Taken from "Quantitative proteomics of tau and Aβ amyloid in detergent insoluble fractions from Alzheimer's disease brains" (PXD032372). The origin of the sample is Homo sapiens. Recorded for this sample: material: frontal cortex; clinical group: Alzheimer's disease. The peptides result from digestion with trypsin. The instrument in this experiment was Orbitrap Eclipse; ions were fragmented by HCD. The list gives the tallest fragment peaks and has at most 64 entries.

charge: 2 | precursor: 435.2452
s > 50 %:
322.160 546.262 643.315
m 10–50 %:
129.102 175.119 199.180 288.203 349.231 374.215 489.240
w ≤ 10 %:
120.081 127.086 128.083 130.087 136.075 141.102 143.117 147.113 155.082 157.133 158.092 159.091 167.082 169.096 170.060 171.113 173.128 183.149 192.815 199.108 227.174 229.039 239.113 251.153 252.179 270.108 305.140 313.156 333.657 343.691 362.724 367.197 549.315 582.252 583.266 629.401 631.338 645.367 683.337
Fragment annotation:
  127.086 int. PG-CO
  155.082 int. PG
  158.092 y1-NH3
  175.119 y1
  199.180 a2
  227.174 b2
  270.108 int. PGD
  313.156 y7-H2O++
  322.160 y7++
  374.215 y4
  489.240 y5
  546.262 y6
  643.315 y7
Possible identities:
1. LLPGDGAAR - 0.99
Mods: none | Monoisotopic mass: 868.4767 Da | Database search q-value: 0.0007 | Source protein: Dystrophia myotonica WD repeat-containing protein (DMWD, Q09019) | Residues the ladder does not order: G6-A8